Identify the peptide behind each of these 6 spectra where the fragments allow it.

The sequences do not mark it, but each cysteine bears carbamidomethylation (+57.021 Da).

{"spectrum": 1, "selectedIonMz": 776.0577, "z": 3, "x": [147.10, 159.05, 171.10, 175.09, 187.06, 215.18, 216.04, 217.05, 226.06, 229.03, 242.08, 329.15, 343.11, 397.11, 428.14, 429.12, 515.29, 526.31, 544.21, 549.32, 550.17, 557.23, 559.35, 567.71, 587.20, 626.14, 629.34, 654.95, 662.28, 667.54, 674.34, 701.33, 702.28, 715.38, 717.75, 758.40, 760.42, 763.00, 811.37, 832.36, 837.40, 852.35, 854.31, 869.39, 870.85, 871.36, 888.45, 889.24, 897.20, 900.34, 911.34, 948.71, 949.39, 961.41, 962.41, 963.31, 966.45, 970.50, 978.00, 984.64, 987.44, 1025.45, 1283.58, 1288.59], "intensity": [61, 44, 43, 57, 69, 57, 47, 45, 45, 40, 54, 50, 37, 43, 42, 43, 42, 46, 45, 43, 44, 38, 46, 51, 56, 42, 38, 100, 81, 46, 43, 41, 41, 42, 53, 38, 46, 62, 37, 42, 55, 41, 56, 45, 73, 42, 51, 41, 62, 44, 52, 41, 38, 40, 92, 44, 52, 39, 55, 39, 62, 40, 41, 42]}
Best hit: none found

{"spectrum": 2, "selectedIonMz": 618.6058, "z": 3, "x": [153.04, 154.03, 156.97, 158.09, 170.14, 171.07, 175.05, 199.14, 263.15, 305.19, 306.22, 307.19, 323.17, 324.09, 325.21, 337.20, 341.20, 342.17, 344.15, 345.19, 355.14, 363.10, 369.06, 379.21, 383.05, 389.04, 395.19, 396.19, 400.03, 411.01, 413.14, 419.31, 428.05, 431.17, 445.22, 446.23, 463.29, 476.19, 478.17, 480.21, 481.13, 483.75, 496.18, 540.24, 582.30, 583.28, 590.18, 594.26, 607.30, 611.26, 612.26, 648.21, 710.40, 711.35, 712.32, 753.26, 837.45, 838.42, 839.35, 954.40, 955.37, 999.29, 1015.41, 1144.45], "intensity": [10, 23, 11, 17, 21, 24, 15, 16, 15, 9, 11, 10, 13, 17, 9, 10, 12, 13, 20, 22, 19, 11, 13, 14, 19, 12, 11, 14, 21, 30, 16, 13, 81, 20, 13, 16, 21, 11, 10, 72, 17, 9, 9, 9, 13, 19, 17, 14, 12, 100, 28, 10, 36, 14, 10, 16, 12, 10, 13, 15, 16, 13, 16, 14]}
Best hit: none found

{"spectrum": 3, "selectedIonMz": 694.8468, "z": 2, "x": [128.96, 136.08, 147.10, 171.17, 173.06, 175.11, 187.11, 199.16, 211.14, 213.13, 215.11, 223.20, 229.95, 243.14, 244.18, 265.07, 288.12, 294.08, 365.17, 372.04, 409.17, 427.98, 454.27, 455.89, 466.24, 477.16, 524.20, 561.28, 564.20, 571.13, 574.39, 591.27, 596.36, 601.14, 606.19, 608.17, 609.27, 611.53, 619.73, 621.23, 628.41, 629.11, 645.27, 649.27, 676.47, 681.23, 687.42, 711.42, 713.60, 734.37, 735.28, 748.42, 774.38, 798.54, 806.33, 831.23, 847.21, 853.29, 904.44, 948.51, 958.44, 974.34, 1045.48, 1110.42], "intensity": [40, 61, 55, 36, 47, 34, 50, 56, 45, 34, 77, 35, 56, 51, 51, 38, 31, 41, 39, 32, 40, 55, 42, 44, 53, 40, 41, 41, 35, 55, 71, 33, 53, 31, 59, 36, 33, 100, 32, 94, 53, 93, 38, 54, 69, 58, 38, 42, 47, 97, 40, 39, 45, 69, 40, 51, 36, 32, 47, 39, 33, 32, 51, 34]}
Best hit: IETPTLIGDNCR (confidence 0.98)
PTMs: only the fixed ones; Chemical formula: C57H97N17O21S; Species: Trichodesmium erythraeum
Peak assignments: 175.11 -> y1; 215.11 -> a2; 243.14 -> b2; 564.20 -> y4; 621.23 -> y5; 734.37 -> y6; 735.28 -> y6 isotope; 847.21 -> y7; 948.51 -> y8; 1045.48 -> y9

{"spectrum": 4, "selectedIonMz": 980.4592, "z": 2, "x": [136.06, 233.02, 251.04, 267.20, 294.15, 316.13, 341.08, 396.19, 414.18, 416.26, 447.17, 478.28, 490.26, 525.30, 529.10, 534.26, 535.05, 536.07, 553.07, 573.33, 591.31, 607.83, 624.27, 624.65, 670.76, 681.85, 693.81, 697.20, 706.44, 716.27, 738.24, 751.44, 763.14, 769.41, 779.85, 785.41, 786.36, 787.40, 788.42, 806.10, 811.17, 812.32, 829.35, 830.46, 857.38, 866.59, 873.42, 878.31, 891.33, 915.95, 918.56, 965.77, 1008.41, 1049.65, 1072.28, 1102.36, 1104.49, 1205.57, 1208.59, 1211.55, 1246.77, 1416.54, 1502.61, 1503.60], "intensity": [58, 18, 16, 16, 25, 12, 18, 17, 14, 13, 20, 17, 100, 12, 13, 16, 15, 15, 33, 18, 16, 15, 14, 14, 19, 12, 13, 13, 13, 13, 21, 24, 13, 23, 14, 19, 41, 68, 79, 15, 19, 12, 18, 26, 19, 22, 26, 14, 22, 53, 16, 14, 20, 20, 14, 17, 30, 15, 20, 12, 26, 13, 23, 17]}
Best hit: no confident match

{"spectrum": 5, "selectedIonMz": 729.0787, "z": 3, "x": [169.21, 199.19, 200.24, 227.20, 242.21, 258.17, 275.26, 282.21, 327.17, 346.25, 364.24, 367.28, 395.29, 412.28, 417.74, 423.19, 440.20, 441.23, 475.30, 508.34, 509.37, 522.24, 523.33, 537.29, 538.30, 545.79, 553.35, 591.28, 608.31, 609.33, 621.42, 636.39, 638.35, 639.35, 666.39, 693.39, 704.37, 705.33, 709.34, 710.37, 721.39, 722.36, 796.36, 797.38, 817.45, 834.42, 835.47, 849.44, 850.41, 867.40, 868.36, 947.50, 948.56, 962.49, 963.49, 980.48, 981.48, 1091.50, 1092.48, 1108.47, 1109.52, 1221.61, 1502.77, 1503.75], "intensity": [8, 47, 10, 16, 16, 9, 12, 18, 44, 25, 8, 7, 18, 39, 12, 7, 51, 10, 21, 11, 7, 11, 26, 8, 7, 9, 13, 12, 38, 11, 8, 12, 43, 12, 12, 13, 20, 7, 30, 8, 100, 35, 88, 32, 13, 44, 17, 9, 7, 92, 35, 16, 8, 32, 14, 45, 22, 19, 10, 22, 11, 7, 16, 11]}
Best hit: KALGAIVM[Oxidation]TASHNPGKYLGLK (confidence 0.35)
Peak assignments: 242.21 -> y2-H2O; 327.17 -> b7++; 412.28 -> y4-H2O; 537.29 -> b6-NH3; 636.39 -> b7-NH3; 693.39 -> y13++; 704.37 -> b14++ or y6-NH3; 721.39 -> y6; 722.36 -> y6 isotope

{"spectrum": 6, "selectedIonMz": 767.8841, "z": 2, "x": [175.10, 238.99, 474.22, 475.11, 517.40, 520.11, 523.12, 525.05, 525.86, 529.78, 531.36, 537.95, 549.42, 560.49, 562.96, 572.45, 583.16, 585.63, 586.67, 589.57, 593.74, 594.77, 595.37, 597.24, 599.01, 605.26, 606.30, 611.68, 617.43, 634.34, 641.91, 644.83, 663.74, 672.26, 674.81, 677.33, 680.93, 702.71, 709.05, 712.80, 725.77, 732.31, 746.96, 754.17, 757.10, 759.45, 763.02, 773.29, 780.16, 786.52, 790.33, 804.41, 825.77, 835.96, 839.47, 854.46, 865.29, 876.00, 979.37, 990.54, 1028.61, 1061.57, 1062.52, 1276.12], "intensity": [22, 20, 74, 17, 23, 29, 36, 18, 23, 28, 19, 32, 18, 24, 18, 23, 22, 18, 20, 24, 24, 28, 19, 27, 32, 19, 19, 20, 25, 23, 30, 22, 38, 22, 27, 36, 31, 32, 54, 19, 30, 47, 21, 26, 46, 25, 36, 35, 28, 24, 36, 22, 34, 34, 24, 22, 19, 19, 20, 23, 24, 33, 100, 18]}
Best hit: no peptide assigned

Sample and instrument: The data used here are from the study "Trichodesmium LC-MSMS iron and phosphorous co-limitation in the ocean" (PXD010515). The specimen is from Trichodesmium erythraeum IMS101. Conditions of this sample: strain: IMS101. The digest was prepared with trypsin. These spectra were measured on Orbitrap Fusion. Fragment m/z values are accurate only to about 0.5.